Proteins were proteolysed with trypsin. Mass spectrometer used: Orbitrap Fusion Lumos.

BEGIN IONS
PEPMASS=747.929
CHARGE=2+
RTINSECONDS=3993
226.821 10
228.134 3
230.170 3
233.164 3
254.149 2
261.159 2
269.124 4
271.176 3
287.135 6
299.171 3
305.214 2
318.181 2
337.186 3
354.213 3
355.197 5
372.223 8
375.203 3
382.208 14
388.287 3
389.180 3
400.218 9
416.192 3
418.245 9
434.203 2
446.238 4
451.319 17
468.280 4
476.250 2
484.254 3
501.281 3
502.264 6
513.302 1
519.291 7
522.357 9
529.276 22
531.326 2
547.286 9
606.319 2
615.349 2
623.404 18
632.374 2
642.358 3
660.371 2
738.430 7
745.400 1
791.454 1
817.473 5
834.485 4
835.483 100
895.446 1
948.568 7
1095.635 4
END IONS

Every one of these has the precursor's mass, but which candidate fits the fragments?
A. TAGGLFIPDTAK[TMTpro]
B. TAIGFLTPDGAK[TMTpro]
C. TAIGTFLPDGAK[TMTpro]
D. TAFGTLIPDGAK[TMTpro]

Answer: A, TAGGLFIPDTAK[TMTpro].

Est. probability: 99%
Labelled peaks: 228.134 = int(GGL), 233.164 = int(LF-CO), 261.159 = int(LF), 269.124 = b(4)-H2O, 287.135 = b(4), 299.171 = int(AGGL), 305.214 = tag ion, 318.181 = int(GLF), 372.223 = a(5), 375.203 = int(GGLF), 382.208 = b(5)-H2O, 400.218 = b(5), 451.319 = y(1), 519.291 = a(6), 522.357 = y(2), 529.276 = b(6)-H2O, 547.286 = b(6), 623.404 = y(3), 632.374 = a(7), 642.358 = b(7)-H2O, 660.371 = b(7), 738.430 = y(4), 817.473 = y(5)-H2O, 835.483 = y(5), 948.568 = y(6), 1095.635 = y(7)